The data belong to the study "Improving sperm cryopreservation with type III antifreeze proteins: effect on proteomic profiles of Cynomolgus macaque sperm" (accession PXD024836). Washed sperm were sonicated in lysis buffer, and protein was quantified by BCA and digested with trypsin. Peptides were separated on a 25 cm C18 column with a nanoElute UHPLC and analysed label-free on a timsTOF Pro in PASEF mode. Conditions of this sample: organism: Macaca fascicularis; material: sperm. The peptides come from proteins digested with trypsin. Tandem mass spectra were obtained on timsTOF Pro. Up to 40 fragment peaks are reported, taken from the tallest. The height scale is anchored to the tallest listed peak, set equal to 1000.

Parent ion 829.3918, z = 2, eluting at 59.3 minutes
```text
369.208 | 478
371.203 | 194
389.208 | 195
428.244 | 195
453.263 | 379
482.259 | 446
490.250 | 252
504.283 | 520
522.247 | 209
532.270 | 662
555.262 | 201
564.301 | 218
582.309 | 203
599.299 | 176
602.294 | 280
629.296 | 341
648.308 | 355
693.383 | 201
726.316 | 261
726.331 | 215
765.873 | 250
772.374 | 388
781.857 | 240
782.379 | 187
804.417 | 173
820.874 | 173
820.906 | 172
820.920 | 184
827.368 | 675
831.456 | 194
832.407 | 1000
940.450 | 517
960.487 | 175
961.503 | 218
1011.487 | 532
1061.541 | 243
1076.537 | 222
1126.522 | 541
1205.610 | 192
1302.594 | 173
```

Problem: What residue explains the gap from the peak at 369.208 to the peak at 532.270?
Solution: The residue matching the gap of 163.062 is tyrosine (Y), residue mass 163.063.

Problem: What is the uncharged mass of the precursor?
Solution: Multiplying (m/z − 1.00728) by 2 gives a neutral mass of 1656.769 Da.

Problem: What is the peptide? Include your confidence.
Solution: PSALYDALTEDFSTK
Chance of being right: 99%
Other possibilities: none found

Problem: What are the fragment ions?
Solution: 482.259 y4; 726.331 y6 +ED; 827.368 y7 +T; 940.450 y8 +L; 1011.487 y9 +A; 1126.522 y10 +D; 369.208 b4; 532.270 b5 +Y; 820.874 parent-17(2+)